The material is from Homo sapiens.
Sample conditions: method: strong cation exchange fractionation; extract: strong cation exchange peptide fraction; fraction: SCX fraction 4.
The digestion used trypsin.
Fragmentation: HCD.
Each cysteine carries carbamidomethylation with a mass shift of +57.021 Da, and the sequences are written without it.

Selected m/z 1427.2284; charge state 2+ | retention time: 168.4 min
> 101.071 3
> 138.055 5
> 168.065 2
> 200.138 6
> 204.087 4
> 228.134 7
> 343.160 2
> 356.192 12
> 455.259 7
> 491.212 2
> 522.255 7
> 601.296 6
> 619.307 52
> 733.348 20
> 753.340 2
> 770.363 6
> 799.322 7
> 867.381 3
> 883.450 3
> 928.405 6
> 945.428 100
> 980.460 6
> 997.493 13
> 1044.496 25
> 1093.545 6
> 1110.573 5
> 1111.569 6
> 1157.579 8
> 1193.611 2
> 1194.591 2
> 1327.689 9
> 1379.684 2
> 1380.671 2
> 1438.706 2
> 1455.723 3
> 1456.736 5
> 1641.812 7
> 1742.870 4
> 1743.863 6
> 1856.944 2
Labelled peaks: {"y4": 522.255, "y5 +P": 619.307, "y6 +N": 733.348, "y8 +PD": 945.428, "y9 +V": 1044.496, "y10 +I": 1157.579, "y12 +GL": 1327.689, "y14 +WQ": 1641.812, "y15 +T": 1742.870, "b2 +NI": 228.134, "b3 +Q": 356.192, "b4 +V": 455.259, "b7 +DEA": 770.363, "b9 +NL": 997.493, "b10 +L": 1110.573, "y5-H2O": 601.296, "y8-NH3": 928.405, "y13-NH3": 1438.706, "b7-NH3": 753.340, "b8-NH3": 867.381, "b9-NH3": 980.460, "b10-NH3": 1093.545, "b11-H2O": 1193.611, "b11-NH3": 1194.591, "b12-H2O": 1379.684, "b12-NH3": 1380.671, "a2": 200.138, "int(QVD)": 343.160, "immonium Q": 101.071, "b10 M+1": 1111.569, "y15 M+1": 1743.863}
Proposed peptide: NIQVDEANLLTWQGLIVPDNPPYDK isolated at M+1 (confidence 90%)
PTMs: none
Calculated monoisotopic mass: 2851.4392 Da
Residues the ladder does not order: N1-I2, D5-A7, N8-L9, W12-Q13, G14-L15, P18-D19, P22-K25